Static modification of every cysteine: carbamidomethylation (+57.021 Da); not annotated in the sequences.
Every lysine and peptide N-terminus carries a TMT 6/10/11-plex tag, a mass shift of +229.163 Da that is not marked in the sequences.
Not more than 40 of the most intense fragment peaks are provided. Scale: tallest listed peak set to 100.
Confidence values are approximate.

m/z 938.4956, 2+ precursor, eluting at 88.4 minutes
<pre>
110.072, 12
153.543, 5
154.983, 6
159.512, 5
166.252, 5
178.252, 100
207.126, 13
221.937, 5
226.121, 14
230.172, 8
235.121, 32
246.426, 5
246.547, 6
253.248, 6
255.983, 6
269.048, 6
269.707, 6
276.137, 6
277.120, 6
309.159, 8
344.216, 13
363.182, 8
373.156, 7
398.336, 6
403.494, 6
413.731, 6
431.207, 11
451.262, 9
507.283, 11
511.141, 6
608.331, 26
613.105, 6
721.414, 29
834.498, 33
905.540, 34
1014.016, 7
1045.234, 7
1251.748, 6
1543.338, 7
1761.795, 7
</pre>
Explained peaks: imm H = 110.072; intact tag = 230.172; y2-H2O = 276.137; y2-NH3 = 277.120; b1 = 344.216; PHQ internal = 363.182; PQM[+15.9949] internal = 373.156; y3 = 431.207; b2 = 507.283; b3 = 608.331; b4 = 721.414; b5 = 834.498; b6 = 905.540
What it could be:
- NYTIIAPQM[+15.9949]APHQF - fairly confident, 90%
- NYTIIAP[+15.9949]QMAPHQF - doubtful, 5%
- NYTIIAPQMAP[+15.9949]HQF - doubtful, 5%
Same sequence; the site is what is uncertain.
Formula: C83[13C]4H131N20[15N]O23S | Error: +11.4 ppm | Explained intensity: 40% | Bonds covered: 7 of 13 | Protein's organism: Desulfitobacterium hafniense | Measured neutral mass: 1874.977 Da | Residues whose order the peaks leave open: P7-P11, H12-F14

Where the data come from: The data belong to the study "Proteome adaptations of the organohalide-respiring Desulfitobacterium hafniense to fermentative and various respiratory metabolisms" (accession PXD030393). The analysed material came from Desulfitobacterium hafniense DCB-2. Experimental condition: strain: DCB-2; material: cells; extract: OFF-Gel peptide fraction; fraction: 09. Protease for the digest: trypsin. Instrument: Orbitrap Fusion Lumos, HCD.